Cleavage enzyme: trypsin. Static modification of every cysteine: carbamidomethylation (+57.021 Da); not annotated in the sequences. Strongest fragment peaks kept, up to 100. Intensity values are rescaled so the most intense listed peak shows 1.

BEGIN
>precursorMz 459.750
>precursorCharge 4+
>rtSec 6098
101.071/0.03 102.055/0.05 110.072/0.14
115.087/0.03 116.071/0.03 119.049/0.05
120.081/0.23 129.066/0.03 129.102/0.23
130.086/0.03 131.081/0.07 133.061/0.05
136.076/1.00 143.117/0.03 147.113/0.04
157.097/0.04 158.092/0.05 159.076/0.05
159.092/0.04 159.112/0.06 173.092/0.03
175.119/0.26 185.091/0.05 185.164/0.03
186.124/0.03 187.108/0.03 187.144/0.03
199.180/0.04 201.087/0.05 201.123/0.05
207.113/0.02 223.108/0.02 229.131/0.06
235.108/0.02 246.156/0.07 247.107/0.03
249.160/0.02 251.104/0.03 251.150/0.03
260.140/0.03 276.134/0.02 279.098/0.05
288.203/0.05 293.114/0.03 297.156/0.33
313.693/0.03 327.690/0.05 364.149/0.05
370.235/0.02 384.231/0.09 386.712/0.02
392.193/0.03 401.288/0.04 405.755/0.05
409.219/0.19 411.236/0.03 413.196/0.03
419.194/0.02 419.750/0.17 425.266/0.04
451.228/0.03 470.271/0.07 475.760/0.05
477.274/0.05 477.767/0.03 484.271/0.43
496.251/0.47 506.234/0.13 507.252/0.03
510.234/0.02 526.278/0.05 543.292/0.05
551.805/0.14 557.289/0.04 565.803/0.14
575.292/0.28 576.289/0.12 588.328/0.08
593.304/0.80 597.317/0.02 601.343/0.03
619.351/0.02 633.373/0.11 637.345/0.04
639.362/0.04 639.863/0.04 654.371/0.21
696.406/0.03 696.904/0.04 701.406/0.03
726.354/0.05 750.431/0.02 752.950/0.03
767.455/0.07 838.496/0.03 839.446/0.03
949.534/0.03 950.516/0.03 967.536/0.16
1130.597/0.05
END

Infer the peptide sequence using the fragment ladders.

Converting the precursor at m/z 459.750 (4+) to neutral mass gives 1834.971 Da.

y fragments, read from the C-terminus, starting with one water and one proton (19.018):
y1 175.119: +156.101 = R
y2 246.156: +71.037 = A
y3 409.219: +163.063 = Y
y4 496.251: +87.032 = S
y5 593.304: +97.053 = P
From the final y ion to the whole peptide (MH+): 1242.67 = a gap (residues unknown)

b series, reading in from the N-terminus, initial value a proton (1.007):
b? 654.371: +653.364 = a gap (residues unknown)
b? 767.455: +113.084 = L/I
b? 838.496: +71.041 = A
b? 967.536: +129.040 = E
b? 1130.597: +163.061 = Y

From b 1130.597, y 593.304 and the neutral mass: 113.08 = L/I

The steps fix {653.364}LAEYLPSYAR, where a mass stands for residues that they leave open. L = Leu or Ile.

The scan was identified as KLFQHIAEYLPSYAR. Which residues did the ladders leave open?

The gap of 653.364 is KLFQH, calculated 653.365.
Whole peptide: calculated 1834.973 Da, measured 1834.971.

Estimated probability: 99%
Fragment assignments:
mz,ion
101.07,imm Q
102.06,imm E
110.07,imm H
120.08,imm F
136.08,imm Y
157.10,int. PS-CO
158.09,y1-NH3
173.09,int. AE-CO
175.12,y1
185.09,int. PS
186.12,b3-H2O++
201.09,int. AE
207.11,int. YA-CO
223.11,int. SY-CO
229.13,y2-NH3
235.11,int. YA
246.16,y2
251.10,int. SY
251.15,int. HI
276.13,int. FQ
293.11,int. EY
297.16,y5++
327.69,b5++
364.15,int. AEY
384.23,b6++
392.19,y3-NH3
409.22,y3
411.24,b7-NH3++
413.20,int. FQH
419.19,int. PSYA
419.75,b7++
451.23,int. HIAE
475.76,b8-NH3++
484.27,b8++
496.25,y4
526.28,int. LFQH
557.29,b9-NH3++
565.80,b9++
575.29,y5-H2O
593.30,y5
637.35,b5-NH3
654.37,b5
750.43,b6-NH3
767.46,b6
838.50,b7
949.53,b8-H2O
950.52,b8-NH3
967.54,b8
1130.60,b9